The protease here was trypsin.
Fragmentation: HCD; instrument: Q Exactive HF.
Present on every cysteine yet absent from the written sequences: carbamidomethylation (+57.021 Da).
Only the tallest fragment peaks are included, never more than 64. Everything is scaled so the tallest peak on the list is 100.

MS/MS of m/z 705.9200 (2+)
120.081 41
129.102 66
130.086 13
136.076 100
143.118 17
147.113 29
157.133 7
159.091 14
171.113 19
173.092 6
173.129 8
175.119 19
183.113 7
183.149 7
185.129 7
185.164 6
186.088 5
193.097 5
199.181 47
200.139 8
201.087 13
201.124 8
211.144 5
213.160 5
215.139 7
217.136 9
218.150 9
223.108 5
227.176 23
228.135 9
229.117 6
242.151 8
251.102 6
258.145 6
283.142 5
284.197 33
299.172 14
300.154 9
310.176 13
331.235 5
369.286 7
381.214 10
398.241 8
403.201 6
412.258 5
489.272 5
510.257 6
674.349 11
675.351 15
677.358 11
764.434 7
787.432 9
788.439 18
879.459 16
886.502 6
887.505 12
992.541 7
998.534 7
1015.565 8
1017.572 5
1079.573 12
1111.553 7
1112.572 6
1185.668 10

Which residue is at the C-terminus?
Lysine, i.e. K.

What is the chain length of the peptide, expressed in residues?
It contains 14 residues.

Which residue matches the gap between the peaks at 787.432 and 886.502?
The difference is 99.070, which corresponds to valine (V), residue mass 99.068.

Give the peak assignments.
147.113: y1+ | 489.272: y5+ | 674.349: y7+ | 787.432: y8+ | 886.502: y9+ | 227.176: b2+ | 284.197: b3+ | 129.102: y1-H2O+ | 130.086: y1-NH3+ | 199.181: a2+ | 228.135: GAV internal | 299.172: GLQ internal | 398.241: GLQV internal | 412.258: LGLQ internal

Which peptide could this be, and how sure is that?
{"ILGLQVIGQGAVDK": "very high, 99%"}

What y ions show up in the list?
y1, y5, y7, y8 and y9.